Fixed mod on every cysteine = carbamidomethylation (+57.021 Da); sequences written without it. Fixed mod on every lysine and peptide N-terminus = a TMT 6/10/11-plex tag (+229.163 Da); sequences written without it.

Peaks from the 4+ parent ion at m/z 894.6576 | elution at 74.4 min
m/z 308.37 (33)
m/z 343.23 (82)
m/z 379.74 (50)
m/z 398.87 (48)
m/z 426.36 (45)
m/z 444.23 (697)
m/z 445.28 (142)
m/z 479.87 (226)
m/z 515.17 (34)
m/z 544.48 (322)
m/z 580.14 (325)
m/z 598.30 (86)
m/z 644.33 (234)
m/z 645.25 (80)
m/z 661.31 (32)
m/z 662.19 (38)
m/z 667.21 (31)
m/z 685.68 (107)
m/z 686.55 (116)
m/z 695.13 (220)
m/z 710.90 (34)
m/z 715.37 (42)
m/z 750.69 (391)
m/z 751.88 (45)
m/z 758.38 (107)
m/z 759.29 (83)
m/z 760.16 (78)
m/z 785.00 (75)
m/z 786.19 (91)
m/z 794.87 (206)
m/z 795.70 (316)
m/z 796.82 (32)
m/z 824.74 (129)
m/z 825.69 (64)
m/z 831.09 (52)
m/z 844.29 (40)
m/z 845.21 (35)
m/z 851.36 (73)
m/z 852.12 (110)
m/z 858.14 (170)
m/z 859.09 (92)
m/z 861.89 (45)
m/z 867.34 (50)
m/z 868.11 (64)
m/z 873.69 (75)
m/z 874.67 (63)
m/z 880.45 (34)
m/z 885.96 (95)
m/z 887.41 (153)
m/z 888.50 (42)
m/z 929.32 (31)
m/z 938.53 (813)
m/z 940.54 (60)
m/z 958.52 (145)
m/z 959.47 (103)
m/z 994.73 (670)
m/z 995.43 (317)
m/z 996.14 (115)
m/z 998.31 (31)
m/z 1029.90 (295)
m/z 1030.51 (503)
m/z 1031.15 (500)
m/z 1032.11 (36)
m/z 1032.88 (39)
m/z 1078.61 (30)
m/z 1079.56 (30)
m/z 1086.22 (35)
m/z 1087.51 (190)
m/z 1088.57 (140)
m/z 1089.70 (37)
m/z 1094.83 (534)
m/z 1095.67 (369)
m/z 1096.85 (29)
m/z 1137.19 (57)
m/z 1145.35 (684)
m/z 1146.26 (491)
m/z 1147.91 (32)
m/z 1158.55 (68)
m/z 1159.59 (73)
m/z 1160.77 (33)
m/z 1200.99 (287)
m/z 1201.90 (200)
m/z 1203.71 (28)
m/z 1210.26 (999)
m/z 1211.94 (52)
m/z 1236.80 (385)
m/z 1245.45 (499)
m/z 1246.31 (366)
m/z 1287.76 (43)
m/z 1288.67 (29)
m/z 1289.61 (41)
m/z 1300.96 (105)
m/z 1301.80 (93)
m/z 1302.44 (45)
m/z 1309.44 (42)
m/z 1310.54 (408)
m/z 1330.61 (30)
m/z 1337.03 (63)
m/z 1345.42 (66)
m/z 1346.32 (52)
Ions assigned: 858.14 is y13^2+; 994.73 is y15^2+; 1029.90 is y16^2+; 1094.83 is y17^2+; 1145.35 is y18^2+; 1245.45 is y20^2+; 343.23 is b1; 444.23 is b2; 598.30 is b4; 758.38 is b5; 887.41 is b6; 958.52 is b7; 479.87 is b7^2+; 1087.51 is b8; 1158.55 is b9; 1287.76 is b10; 644.33 is b10^2+; 695.13 is b11^2+; 794.87 is b13^2+; 996.14 is b16-H2O^2+; 445.28 is b2 iso1; 888.50 is b6 iso1; 959.47 is b7 iso1; 1088.57 is b8 iso1; 1288.67 is b10 iso1
Sequence: LTPGCEAEAETEAICFFVQQFTDM[+15.9949]EHNR [99%]
Modified residues: oxidation on M24
Elemental formula: C150[13C]4H232N39[15N]O52S3
Error: +0.2 ppm
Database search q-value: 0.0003
Protein match: Fatty acid synthase (FASN, P49327)
Residues: 2355-2382
Neutral mass: 3574.601 Da
Residues whose order the peaks leave open: P3-G4, I14-C15, F16-R28

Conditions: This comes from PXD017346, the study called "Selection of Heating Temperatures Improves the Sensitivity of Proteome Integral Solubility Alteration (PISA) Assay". The sample was sourced from Homo sapiens. The study evaluates how the choice of heating temperatures affects the sensitivity of the proteome integral solubility alteration (PISA) thermal shift assay. Human cell line lysate was treated with a ligand (here 10 mM NAD) or control, heated at selected temperatures (52 and 54 °C), and the soluble fractions were compared by TMT-based quantitative proteomics. Conditions of this sample: material: cell line lysate. Digestion protease: trypsin. Data were collected with CID fragmentation on Orbitrap Fusion. Expect fragment mass errors of up to 0.5 m/z.